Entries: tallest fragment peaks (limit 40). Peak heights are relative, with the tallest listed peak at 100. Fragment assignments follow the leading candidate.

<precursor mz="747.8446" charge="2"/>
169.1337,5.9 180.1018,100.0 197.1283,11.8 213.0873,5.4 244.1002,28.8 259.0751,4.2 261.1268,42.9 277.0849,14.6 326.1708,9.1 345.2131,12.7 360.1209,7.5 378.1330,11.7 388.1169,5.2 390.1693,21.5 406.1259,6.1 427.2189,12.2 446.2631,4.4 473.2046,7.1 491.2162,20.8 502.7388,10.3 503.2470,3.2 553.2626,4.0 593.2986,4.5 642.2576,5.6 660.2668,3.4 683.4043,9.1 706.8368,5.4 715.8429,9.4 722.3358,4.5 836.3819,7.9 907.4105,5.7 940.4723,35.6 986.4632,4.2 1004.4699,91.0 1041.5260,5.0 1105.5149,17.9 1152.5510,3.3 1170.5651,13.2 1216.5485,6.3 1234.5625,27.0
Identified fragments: y3 +PTK at 345.2131 | y4 +T at 446.2631 | y5 +M(+15.99) at 593.2986 | y6 +E at 722.3358 | y7 +N at 836.3819 | y8 +A at 907.4105 | y9 +P at 1004.4699 | y9++ at 502.7388 | y10 +T at 1105.5149 | y10++ at 553.2626 | y11 +E at 1234.5625 | b2 +LM(+15.99) at 261.1268 | b3 +E at 390.1693 | b4 +T at 491.2162 | y9-CH4SO at 940.4723 | y9-H2O at 986.4632 | y10-CH4SO at 1041.5260 | y11-CH4SO at 1170.5651 | y11-H2O at 1216.5485 | b2-CH4SO at 197.1283 | b3-CH4SO at 326.1708 | b4-CH4SO at 427.2189 | b4-H2O at 473.2046 | prec-CH4SO++ at 715.8429 | internal M(+15.99)E-H2O at 259.0751 | internal M(+15.99)E at 277.0849 | internal M(+15.99)ET-H2O at 360.1209 | internal M(+15.99)ET at 378.1330 | internal PANEM(+15.99)T at 660.2668
First choice: LM(+15.99)ETPANEM(+15.99)TPTK
How sure: secure
Calculated mass: 1493.6742 Da
Error: +0.3 ppm
Intensity explained: 71%
Bond coverage: 9 of 12
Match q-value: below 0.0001
From protein: Cytosol aminopeptidase (LAP3, P00727)
Position in protein: 202-214
Protein's organism: Bos taurus
Neutral mass: 1493.675 Da

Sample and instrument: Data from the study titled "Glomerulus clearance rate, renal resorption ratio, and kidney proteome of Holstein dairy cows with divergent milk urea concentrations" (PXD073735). Source organism: Bos taurus. Recorded for this sample: strain: German Holstein; material: kidney cortex and medulla; medium: total mixed ration, 15% crude protein. Proteolysis was carried out with trypsin. Spectra were acquired on Q Exactive HF.